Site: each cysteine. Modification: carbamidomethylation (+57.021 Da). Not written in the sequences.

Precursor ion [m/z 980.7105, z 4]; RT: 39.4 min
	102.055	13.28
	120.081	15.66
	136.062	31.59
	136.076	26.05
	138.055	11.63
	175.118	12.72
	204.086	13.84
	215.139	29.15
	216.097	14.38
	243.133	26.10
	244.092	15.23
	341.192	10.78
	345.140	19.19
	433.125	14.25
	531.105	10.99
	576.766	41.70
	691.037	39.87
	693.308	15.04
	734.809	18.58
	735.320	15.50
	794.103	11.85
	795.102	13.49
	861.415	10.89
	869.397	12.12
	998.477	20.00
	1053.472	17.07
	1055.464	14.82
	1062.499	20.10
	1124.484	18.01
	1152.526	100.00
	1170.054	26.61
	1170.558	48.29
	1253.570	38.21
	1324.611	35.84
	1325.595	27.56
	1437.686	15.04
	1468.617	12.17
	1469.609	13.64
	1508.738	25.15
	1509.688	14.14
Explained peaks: y3 +GHK (341.192), y9 (869.397), y11 +GE (1055.464), y12 +P (1152.526), y12²⁺ (576.766), y13 +T (1253.570), y14 +A (1324.611), y15 +L (1437.686), y16 +A (1508.738), y18²⁺ +NV (861.415), y22²⁺ (1062.499), y25²⁺ +GSA (1170.054), b2 +LE (243.133), b6 (693.308), b9 +SCL (1053.472), b10 +A (1124.484), b13 +TNE (1468.617), a2 (215.139), int. TN (216.097), int. NE (244.092), int. TNE (345.140), imm. E (102.055), imm. Y (136.076), y25²⁺ isotope (1170.558), b13 isotope (1469.609)
Best match: LEEGTYSCLATNELGSAESSVNVALATPGEGGEDAVGHK (0.90)
Mods: only the fixed ones
Formula: C163H259N45O65S
Theoretical neutral mass: 3918.8065 Da
Explained intensity: 69%
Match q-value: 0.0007
Measured neutral mass: 3918.813 Da

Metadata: Digestion of the proteins employed trypsin. The instrument used was Q Exactive.